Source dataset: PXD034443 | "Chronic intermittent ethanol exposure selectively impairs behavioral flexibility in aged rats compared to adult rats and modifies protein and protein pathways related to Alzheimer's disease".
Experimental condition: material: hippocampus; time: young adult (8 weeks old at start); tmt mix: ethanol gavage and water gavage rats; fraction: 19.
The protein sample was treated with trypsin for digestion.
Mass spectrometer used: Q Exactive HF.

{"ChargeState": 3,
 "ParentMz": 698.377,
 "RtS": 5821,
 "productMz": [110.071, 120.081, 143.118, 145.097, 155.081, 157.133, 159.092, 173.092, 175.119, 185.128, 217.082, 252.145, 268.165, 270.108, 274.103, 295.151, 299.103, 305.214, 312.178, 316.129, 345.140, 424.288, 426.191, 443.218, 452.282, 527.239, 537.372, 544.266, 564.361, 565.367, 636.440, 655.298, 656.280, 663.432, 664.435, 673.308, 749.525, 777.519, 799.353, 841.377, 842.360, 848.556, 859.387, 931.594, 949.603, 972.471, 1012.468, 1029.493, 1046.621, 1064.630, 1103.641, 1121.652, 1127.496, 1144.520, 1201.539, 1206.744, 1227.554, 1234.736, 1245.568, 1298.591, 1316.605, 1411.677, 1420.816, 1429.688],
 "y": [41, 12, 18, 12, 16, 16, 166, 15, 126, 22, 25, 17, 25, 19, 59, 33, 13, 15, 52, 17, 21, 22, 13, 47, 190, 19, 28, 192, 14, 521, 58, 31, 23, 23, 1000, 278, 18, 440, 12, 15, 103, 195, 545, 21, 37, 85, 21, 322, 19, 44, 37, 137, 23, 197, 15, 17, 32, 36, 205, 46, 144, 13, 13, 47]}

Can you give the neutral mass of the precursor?
Evaluating 3 × (m/z − 1.00728) gives 2092.109 Da.

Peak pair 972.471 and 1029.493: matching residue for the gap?
The interval measures 57.022 and matches glycine (G), residue mass 57.021.

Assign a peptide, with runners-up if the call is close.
{"[TMTpro]-FLVLATDGLWETMHR": 0.99}

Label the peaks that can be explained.
* 175.119 = y1+ +R
* 312.178 = y2+ +H
* 443.218 = y3+ +M
* 544.266 = y4+ +T
* 673.308 = y5+ +E
* 859.387 = y6+ +W
* 972.471 = y7+ +L
* 1029.493 = y8+ +G
* 1144.520 = y9+ +D
* 1245.568 = y10+ +T
* 1316.605 = y11+ +A
* 1429.688 = y12+ +L
* 452.282 = b1+ +[TMTpro]-F
* 565.367 = b2+ +L
* 664.435 = b3+ +V
* 777.519 = b4+ +L
* 848.556 = b5+ +A
* 949.603 = b6+ +T
* 1064.630 = b7+ +D
* 1121.652 = b8+ +G
* 1234.736 = b9+ +L
* 1420.816 = b10+ +W
* 295.151 = y2-NH3+
* 426.191 = y3-NH3+
* 527.239 = y4-NH3+
* 655.298 = y5-H2O+
* 656.280 = y5-NH3+
* 841.377 = y6-H2O+
* 842.360 = y6-NH3+
* 1012.468 = y8-NH3+
* 1127.496 = y9-NH3+
* 1227.554 = y10-H2O+
* 1298.591 = y11-H2O+
* 1411.677 = y12-H2O+
* 931.594 = b6-H2O+
* 1046.621 = b7-H2O+
* 1103.641 = b8-H2O+
* 424.288 = a1+
* 537.372 = a2+
* 636.440 = a3+
* 749.525 = a4+
* 1206.744 = a9+
* 145.097 = internal AT-CO
* 155.081 = internal AT-H2O
* 157.133 = internal LA-CO
* 173.092 = internal AT
* 185.128 = internal LA
* 217.082 = internal TD
* 274.103 = internal TDG
* 316.129 = internal WE
* 345.140 = internal ATDG
* 110.071 = imm(H)
* 120.081 = imm(F)
* 159.092 = imm(W)
* 305.214 = whole tag

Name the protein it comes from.
[Pyruvate dehydrogenase [acetyl-transferring]]-phosphatase 1, mitochondrial (Pdp1, O88483), residues 412 to 426.